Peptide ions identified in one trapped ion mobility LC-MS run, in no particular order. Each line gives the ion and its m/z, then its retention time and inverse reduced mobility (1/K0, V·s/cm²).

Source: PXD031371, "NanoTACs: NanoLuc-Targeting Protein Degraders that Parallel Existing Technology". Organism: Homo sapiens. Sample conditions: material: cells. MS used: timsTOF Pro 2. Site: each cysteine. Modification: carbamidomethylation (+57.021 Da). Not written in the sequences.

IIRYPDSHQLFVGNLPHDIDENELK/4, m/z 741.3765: 88.0 min, 1/K0 0.996
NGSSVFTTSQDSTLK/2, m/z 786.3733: 54.4 min, 1/K0 1.001
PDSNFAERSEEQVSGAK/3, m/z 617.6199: 47.7 min, 1/K0 0.833
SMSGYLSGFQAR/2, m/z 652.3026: 72.5 min, 1/K0 0.922
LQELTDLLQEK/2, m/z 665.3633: 87.4 min, 1/K0 0.959
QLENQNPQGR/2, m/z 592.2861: 12.3 min, 1/K0 0.849
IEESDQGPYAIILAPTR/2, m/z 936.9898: 90.4 min, 1/K0 1.103
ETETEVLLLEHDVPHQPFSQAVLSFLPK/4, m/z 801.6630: 108.6 min, 1/K0 0.967
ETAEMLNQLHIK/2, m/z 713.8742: 66.4 min, 1/K0 1.000
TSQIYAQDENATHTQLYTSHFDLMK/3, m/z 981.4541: 79.4 min, 1/K0 1.091
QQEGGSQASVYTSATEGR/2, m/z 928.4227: 44.3 min, 1/K0 1.076
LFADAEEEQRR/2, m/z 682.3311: 39.9 min, 1/K0 0.964
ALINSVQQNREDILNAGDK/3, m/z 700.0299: 68.5 min, 1/K0 0.872
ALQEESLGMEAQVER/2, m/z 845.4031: 66.6 min, 1/K0 1.041
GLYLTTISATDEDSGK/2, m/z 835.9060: 74.5 min, 1/K0 1.049
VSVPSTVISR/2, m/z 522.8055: 56.1 min, 1/K0 0.840
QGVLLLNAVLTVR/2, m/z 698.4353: 102.8 min, 1/K0 1.021
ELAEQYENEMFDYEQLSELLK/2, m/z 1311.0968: 111.4 min, 1/K0 1.297
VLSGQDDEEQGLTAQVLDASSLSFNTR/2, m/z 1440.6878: 100.9 min, 1/K0 1.350
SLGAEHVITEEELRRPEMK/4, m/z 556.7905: 60.8 min, 1/K0 0.801
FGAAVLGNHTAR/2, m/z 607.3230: 43.3 min, 1/K0 0.961
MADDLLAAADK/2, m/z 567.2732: 66.3 min, 1/K0 0.857
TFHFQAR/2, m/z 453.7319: 35.9 min, 1/K0 0.803
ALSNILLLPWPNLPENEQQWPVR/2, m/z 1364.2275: 114.1 min, 1/K0 1.337
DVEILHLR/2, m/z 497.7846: 65.8 min, 1/K0 0.836
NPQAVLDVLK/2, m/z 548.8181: 75.6 min, 1/K0 0.871
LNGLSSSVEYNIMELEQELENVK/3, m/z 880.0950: 115.1 min, 1/K0 1.062
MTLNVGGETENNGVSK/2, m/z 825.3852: 55.0 min, 1/K0 1.033
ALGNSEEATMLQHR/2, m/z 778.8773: 49.2 min, 1/K0 1.053
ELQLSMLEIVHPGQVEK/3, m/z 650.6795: 93.9 min, 1/K0 0.909
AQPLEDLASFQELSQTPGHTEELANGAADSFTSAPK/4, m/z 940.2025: 101.3 min, 1/K0 1.144
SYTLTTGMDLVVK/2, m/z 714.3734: 88.0 min, 1/K0 1.003
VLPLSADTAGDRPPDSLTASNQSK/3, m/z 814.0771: 68.5 min, 1/K0 0.945
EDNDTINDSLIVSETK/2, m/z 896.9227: 73.9 min, 1/K0 1.084
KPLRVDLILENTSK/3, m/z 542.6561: 65.2 min, 1/K0 0.809
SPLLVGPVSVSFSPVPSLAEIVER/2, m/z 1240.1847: 113.6 min, 1/K0 1.315
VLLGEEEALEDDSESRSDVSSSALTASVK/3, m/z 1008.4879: 86.1 min, 1/K0 1.180
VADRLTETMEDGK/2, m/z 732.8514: 46.6 min, 1/K0 0.985
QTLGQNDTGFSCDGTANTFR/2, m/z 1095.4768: 67.5 min, 1/K0 1.165
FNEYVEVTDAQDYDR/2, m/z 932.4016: 74.5 min, 1/K0 1.085
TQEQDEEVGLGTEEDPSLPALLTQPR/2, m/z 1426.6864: 98.3 min, 1/K0 1.352
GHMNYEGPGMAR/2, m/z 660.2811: 38.3 min, 1/K0 0.914
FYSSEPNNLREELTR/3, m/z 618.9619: 65.7 min, 1/K0 0.863
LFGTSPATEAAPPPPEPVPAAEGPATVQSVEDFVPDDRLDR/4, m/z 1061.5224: 100.1 min, 1/K0 1.236
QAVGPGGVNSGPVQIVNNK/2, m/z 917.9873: 63.1 min, 1/K0 1.090
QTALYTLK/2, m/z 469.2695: 49.8 min, 1/K0 0.812
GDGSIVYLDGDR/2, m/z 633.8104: 61.9 min, 1/K0 0.915
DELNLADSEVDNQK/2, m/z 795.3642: 63.0 min, 1/K0 1.019
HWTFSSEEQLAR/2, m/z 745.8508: 61.6 min, 1/K0 1.003
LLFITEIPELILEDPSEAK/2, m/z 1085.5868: 117.0 min, 1/K0 1.267
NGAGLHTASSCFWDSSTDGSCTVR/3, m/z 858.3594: 67.8 min, 1/K0 0.947
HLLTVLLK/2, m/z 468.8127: 67.1 min, 1/K0 0.867
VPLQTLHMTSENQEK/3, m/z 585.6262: 50.6 min, 1/K0 0.835
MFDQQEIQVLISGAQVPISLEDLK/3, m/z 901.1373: 114.1 min, 1/K0 1.111
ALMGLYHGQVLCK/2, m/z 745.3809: 67.6 min, 1/K0 1.049
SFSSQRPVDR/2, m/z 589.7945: 14.4 min, 1/K0 0.860